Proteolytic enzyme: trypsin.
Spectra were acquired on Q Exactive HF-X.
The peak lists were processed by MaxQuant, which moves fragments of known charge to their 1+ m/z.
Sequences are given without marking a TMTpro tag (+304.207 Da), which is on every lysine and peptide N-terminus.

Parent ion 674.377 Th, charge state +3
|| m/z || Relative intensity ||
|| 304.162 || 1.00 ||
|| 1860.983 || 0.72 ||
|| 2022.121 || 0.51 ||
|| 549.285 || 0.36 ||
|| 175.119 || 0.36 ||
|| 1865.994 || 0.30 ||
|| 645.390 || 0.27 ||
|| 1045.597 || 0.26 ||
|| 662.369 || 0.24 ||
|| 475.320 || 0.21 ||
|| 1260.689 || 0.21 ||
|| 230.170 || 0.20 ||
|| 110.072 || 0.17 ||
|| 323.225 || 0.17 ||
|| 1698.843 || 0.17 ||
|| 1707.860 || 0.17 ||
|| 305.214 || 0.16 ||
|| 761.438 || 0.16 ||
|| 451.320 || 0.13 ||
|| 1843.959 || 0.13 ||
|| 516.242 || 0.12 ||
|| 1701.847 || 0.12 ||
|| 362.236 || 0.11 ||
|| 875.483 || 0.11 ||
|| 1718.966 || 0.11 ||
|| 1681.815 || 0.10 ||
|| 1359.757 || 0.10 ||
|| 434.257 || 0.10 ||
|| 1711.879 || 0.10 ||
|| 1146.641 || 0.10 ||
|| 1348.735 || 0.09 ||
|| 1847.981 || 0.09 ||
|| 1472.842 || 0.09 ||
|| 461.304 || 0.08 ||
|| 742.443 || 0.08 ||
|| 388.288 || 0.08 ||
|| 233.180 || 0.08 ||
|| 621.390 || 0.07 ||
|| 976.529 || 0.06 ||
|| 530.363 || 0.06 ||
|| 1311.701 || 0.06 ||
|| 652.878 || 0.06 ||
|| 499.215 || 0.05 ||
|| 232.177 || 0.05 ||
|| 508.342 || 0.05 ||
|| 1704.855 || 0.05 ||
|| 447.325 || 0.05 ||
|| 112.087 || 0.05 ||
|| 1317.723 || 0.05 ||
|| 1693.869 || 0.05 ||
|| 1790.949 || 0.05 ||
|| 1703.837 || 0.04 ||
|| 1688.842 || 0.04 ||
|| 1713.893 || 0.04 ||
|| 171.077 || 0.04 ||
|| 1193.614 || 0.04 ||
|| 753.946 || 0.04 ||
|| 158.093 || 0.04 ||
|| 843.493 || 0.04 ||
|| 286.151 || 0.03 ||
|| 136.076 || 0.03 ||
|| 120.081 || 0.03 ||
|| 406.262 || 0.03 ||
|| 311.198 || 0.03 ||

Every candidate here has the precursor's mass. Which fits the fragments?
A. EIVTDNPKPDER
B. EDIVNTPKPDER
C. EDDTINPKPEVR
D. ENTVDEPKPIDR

Answer: B
b and y ion matches: 6 for A, 14 for B, 5 for C and 3 for D.

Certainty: 99%
Identified fragments:
- 175.12: y1 +R
- 304.16: y2 +E
- 516.24: y4 +PD
- 1045.60: y6 +PK
- 1146.64: y7 +T
- 1260.69: y8 +N
- 1359.76: y9 +V
- 1472.84: y10 +I
- 434.26: b1 +E
- 549.29: b2 +D
- 662.37: b3 +I
- 761.44: b4 +V
- 875.48: b5 +N
- 976.53: b6 +T
- 158.09: y1-17
- 286.15: y2-18
- 499.22: y4-17
- 406.26: a1
- 645.39: KPD internal
- 742.44: PKPD internal
- 112.09: immonium R-17
- 305.21: cleaved tag